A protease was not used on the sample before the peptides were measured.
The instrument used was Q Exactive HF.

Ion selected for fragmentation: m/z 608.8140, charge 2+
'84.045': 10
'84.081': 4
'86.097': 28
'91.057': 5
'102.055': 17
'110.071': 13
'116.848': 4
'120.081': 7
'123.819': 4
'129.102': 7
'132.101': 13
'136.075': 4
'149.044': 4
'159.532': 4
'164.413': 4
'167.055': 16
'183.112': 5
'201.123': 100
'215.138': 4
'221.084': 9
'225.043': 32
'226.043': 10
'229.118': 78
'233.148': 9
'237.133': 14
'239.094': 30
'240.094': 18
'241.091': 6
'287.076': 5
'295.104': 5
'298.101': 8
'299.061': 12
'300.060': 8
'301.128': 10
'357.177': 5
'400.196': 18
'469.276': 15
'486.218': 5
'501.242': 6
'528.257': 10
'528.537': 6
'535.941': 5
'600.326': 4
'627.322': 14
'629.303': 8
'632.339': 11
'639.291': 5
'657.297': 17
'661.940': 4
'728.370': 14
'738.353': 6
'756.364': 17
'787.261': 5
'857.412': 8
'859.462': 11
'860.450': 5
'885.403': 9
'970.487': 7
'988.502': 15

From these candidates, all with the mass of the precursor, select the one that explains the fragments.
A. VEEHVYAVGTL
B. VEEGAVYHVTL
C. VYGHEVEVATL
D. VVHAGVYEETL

VEEGAVYHVTL, choice B. Number of matched b and y ions: 5 for A, 9 for B, 2 for C and 2 for D.

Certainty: 0.99
Peak identities:
201.123	a2
229.118	b2
86.097	imm L/I
400.196	int. VYH
102.055	imm E
469.276	y4
988.502	y9
237.133	int. HV
110.071	imm H
132.101	y1
859.462	y8
632.339	y5
301.128	int. YH
84.045	imm E-H2O
885.403	b8
233.148	y2
857.412	a8
970.487	y9-H2O
501.242	int. YHVT
486.218	b5
357.177	int. EGAV
215.138	y2-H2O
136.075	imm Y